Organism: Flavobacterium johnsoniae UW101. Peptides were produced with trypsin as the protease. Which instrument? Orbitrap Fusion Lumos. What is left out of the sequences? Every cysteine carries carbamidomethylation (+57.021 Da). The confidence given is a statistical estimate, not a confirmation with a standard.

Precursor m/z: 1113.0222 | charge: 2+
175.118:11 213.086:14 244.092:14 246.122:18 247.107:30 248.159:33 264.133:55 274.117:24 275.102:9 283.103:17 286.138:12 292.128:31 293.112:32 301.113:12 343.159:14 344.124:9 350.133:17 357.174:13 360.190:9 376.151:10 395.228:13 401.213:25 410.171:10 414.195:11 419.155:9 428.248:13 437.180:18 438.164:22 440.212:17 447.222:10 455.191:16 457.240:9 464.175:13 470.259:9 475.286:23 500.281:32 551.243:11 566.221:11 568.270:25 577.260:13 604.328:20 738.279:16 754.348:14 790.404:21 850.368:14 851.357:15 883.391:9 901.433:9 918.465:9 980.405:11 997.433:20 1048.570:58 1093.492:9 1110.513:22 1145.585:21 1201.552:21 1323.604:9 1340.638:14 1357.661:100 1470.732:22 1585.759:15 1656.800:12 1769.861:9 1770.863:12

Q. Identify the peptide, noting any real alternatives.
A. {"QYYEGNLPDLNQWENITK": "confident"}

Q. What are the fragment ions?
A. 248.16 (y2); 475.29 (y4); 604.33 (y5); 790.40 (y6); 918.47 (y7); 1145.59 (y9); 1357.66 (y11); 1770.86 (y15); 292.13 (b2); 455.19 (b3); 901.43 (y7-17); 1340.64 (y11-17); 274.12 (b2-18); 275.10 (b2-17); 437.18 (b3-18); 438.16 (b3-17); 566.22 (b4-18); 850.37 (b7-18); 851.36 (b7-17); 264.13 (a2); 213.09 (int. PD); 244.09 (int. EN); 283.10 (int. EGN-18); 293.11 (int. YE); 301.11 (int. EGN); 350.13 (int. YEG); 357.17 (int. ENI); 414.20 (int. EGNL); 440.21 (int. NLPD); 464.18 (int. YEGN); 568.27 (int. PDLNQ); 754.35 (int. PDLNQW)
Probable second peptide in the scan: AVDGILADLGVSSHQFDVPER [z=2] - 175.12 (y1); 286.14 (b3); 343.16 (b4); 401.21 (y3); 500.28 (y4); 1201.55 (y10); 1470.73 (y13); 1585.76 (y14); 1656.80 (y15)